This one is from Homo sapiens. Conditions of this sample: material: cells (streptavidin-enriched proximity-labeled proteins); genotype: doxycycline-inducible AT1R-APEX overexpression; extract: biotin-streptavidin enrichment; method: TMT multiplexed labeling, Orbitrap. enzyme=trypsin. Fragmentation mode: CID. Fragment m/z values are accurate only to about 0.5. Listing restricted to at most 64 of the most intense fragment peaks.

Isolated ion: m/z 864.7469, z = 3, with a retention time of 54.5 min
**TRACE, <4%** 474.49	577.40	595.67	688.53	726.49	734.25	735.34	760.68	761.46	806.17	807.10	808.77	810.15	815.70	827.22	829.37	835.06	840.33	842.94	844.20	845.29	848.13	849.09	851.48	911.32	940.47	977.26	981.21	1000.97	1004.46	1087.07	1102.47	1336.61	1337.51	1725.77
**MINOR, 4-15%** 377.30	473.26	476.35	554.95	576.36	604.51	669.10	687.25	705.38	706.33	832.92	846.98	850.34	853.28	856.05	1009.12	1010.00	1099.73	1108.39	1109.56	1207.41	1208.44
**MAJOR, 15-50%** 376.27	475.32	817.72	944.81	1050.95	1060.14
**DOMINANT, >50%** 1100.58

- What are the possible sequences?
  {"(+229.16)-DSSSQENMVEDC(+57.02)LYETVK(+229.16)": 0.99}

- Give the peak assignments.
    376.27 y1
  944.81 b14^2
  475.32 y2
  576.36 y3
  705.38 y4
  377.30 y1 13C
  1009.12 b15^2
  1207.41 b9
  476.35 y2 13C
  1108.39 b8
  577.40 y3 13C
  734.25 b5
  726.49 b11^2
  1336.61 b10

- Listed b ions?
  b5, b8, b9, b10, b11, b14 and b15.

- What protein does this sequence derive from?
  Phosphoprotein associated with glycosphingolipid-enriched microdomains 1 (PAG1, Q9NWQ8), residues 168 to 185.

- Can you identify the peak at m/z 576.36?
  The peak at m/z 576.36 is the ion y3, which here means the last 3 residues (TVK), charge 1+.

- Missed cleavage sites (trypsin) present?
  Zero missed sites.